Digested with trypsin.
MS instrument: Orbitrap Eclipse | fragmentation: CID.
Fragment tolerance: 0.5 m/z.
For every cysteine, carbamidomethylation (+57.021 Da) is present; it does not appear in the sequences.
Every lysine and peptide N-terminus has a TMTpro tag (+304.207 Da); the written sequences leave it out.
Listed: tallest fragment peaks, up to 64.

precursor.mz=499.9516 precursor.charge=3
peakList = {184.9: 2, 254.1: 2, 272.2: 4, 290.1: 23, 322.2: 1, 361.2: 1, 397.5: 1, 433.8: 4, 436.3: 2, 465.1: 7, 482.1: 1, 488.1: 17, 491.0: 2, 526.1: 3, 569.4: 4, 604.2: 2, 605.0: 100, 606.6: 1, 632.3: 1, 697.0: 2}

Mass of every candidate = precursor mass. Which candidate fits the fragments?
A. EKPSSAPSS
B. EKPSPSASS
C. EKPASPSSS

Candidate A, EKPSSAPSS. b and y ions matched to peaks: 9 for A, 5 for B and 4 for C.

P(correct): 0.99
Fragment ions: 272.2 -> y3-H2O; 290.1 -> y3; 361.2 -> y4; 433.8 -> b2++; 526.1 -> b4++; 569.4 -> b5++; 605.0 -> b6++; 632.3 -> y7; 697.0 -> b8++